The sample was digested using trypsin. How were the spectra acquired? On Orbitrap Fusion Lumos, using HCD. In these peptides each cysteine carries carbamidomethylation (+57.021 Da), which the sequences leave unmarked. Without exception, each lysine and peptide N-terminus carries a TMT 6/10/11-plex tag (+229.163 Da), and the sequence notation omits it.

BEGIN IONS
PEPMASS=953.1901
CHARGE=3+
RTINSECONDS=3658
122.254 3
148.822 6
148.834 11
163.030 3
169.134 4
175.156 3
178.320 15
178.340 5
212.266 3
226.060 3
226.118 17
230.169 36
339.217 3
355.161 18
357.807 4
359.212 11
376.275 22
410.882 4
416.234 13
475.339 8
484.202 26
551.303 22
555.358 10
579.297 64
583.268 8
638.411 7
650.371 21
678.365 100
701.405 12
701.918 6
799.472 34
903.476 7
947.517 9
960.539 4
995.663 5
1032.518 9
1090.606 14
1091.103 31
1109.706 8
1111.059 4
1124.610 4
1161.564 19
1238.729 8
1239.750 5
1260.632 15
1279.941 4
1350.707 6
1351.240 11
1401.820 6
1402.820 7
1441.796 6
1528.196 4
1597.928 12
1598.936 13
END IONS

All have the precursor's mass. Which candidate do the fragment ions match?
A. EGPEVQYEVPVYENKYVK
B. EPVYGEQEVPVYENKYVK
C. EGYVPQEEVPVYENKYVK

C = EGYVPQEEVPVYENKYVK. Per candidate, the matched b and y ions number 16 for A, 15 for B and 19 for C.

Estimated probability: 99%
Explained peaks: 376.275 is y1 | 475.339 is y2 | 638.411 is y3 | 995.663 is y4 | 1109.706 is y5 | 555.358 is y5^2 | 1401.820 is y7 | 701.405 is y7^2 | 1597.928 is y9 | 799.472 is y9^2 | 1090.606 is y14^2 | 359.212 is b1 | 416.234 is b2 | 579.297 is b3 | 678.365 is b4 | 903.476 is b6 | 1032.518 is b7 | 1161.564 is b8 | 1260.632 is b9 | 551.303 is a3 | 650.371 is a4 | 947.517 is prec-17^3 | 226.118 is internal-PQ | 355.161 is internal-PQE | 484.202 is internal-PQEE | 583.268 is internal-PQEEV | 960.539 is internal-PVYENK | 230.169 is whole tag | 1091.103 is y14^2 13C | 1402.820 is y7 13C | 1598.936 is y9 13C